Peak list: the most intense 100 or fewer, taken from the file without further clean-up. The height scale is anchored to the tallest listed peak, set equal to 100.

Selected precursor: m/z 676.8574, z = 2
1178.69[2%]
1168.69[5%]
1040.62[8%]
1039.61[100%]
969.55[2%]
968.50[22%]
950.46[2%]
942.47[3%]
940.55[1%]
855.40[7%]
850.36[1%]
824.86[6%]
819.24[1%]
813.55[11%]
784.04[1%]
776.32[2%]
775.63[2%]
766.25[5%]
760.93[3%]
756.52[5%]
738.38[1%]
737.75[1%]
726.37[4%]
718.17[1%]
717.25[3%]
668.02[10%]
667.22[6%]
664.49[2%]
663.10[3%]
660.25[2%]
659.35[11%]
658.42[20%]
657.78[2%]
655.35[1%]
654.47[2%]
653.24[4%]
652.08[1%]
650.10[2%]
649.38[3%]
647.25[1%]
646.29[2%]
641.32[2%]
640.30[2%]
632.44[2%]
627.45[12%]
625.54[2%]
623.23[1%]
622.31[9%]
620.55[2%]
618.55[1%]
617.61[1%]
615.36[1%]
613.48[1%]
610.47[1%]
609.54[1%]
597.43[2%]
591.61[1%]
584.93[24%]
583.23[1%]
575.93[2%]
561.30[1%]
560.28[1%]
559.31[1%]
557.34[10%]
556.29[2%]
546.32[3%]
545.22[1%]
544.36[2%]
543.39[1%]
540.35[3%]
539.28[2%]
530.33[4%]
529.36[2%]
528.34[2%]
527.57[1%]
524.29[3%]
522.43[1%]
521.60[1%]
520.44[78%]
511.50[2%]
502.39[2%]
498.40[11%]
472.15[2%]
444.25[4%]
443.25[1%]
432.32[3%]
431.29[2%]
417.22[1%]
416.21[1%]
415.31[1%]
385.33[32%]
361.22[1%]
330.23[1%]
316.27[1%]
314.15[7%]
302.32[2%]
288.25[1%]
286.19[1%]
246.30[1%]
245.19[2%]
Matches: {"LAEPEGEELPLR": "99%"}
Formula: C59H97N15O21
Theoretical neutral mass: 1351.6983 Da
Matched intensity: 64%
Backbone bonds with an ion: 9 of 11
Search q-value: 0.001
Measured neutral mass: 1351.700 Da
Fragment matches:
- 314.15: b3
- 385.33: y3
- 498.40: y4
- 520.44: y9(2+)
- 540.35: b5
- 584.93: y10(2+)
- 620.55: y11(2+)
- 627.45: y5
- 668.02: p-H2O(2+)
- 726.37: b7
- 756.52: y6
- 813.55: y7
- 855.40: b8
- 942.47: y8
- 968.50: b9
- 969.55: b9 13C
- 1039.61: y9
- 1040.62: y9 13C
- 1168.69: y10

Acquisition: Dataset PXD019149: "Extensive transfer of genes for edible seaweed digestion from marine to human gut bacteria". The origin of the sample is Bacteroides thetaiotaomicron. Bacteroides thetaiotaomicron strain 3731 was grown on seaweed-derived carrageenan or galactose as the sole carbon source, in triplicate. Soluble, secreted and membrane proteomes were enriched and analysed by LC-MS/MS to find proteins used in seaweed polysaccharide degradation. Sample details: strain: 3731. Protease for the digest: trypsin. Acquired on LTQ Orbitrap Classic. Fragments were measured at unit resolution, so match them within 0.5 m/z.